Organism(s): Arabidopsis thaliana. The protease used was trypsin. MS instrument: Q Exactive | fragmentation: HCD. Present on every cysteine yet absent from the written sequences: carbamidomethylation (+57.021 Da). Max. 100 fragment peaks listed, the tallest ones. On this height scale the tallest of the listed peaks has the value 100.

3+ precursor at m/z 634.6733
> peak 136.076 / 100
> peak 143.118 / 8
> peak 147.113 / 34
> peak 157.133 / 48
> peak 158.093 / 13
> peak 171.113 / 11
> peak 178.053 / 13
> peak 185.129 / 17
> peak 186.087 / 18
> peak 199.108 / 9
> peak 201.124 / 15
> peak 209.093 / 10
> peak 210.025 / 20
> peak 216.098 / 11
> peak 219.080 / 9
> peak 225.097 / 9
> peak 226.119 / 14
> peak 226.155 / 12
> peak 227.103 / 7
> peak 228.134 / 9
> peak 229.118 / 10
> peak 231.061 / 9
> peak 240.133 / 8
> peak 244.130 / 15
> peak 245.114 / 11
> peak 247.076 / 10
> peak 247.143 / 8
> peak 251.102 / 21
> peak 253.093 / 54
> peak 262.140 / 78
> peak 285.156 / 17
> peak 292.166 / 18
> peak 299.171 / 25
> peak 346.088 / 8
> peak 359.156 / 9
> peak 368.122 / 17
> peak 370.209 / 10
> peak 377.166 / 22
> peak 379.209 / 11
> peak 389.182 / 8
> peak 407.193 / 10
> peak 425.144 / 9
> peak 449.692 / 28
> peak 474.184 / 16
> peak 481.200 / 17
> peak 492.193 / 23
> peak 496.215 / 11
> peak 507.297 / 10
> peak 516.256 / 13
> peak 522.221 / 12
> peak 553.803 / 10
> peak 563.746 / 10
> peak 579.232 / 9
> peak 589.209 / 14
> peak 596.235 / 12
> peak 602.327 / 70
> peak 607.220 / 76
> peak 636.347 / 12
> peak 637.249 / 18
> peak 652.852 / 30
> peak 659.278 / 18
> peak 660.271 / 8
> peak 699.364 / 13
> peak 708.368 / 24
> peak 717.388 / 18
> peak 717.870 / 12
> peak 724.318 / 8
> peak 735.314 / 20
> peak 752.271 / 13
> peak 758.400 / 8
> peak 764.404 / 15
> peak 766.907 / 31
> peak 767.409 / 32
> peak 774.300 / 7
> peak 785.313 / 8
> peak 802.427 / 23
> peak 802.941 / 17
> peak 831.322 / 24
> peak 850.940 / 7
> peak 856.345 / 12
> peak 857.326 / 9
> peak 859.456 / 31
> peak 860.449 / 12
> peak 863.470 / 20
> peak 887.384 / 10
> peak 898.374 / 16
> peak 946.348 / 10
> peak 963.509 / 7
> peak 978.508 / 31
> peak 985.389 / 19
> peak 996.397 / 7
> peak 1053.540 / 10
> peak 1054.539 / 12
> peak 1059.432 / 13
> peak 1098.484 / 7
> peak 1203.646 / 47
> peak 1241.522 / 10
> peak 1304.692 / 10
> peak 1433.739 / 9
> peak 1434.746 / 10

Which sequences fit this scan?
ALNAVETPKDVQEKFGR
Assignment confidence: almost certain, 99%

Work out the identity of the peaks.
a2+ 157.133
y1-NH3+ 158.093
b2+ 185.129
NAV internal 285.156
b3+ 299.171
b4+ 370.209
y3+ 379.209
y4+ 507.297
y9++ 553.803
y10++ 602.327
y5+ 636.347
y11++ 652.852
b7+ 699.364
y12-H2O++ 708.368
y13-NH3++ 758.400
y6+ 764.404
y13++ 766.907
y13++ isotope 767.409
y14++ 802.427
y15-NH3++ 850.940
y15++ 859.456
y7+ 863.470
y8+ 978.508
y10+ 1203.646
y11+ 1304.692
y12+ 1433.739
y12+ isotope 1434.746

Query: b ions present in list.
b2, b3, b4 and b7.